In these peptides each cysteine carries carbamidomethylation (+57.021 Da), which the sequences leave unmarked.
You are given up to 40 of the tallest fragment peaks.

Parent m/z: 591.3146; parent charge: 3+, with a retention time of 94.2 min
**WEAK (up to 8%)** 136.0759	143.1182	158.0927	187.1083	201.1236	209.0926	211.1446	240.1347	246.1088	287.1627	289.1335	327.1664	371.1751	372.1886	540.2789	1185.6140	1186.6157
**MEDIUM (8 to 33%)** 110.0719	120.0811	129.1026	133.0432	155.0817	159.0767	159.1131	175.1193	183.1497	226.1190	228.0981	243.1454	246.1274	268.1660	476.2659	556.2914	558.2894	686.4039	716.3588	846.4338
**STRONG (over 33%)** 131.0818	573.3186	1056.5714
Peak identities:
m/z 175.1193: y1+
m/z 476.2659: y4+
m/z 573.3186: y5+
m/z 287.1627: y5++
m/z 686.4039: y6+
m/z 846.4338: y7+
m/z 1056.5714: y9+
m/z 1185.6140: y10+
m/z 159.0767: b2+
m/z 246.1088: b3+
m/z 716.3588: b7+
m/z 158.0927: y1-NH3+
m/z 289.1335: y2-NH3+
m/z 556.2914: y5-NH3+
m/z 228.0981: b3-H2O+
m/z 327.1664: b4-H2O+
m/z 131.0818: a2+
m/z 155.0817: int(PG)
m/z 159.1131: int(SV-CO)
m/z 183.1497: int(PI-CO)
m/z 187.1083: int(SV)
m/z 211.1446: int(PI)
m/z 243.1454: int(NK)
m/z 268.1660: int(LPG)
m/z 371.1751: int(PIC)
m/z 372.1886: int(NKE)
m/z 133.0432: imm. C(cam)
m/z 1186.6157: y10+ isotope
Candidates:
  SASVNKEPICLPGIMR: confident
PTMs: only the fixed ones
Elemental formula: C75H130N22O23S2
Calculated monoisotopic mass: 1770.9121 Da
Precursor error: +5.6 ppm
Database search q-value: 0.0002
From protein: LIM domain only 7 (Lmo7, A0AAQ4VMW3)
Protein positions: 1528-1543
Organism: Mus musculus
Precursor neutral mass: 1770.922 Da

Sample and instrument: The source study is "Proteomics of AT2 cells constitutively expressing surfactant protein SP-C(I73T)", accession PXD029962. Sample from Mus musculus. Proteins were proteolysed with trypsin. Instrument and fragmentation method: Q Exactive HF, HCD.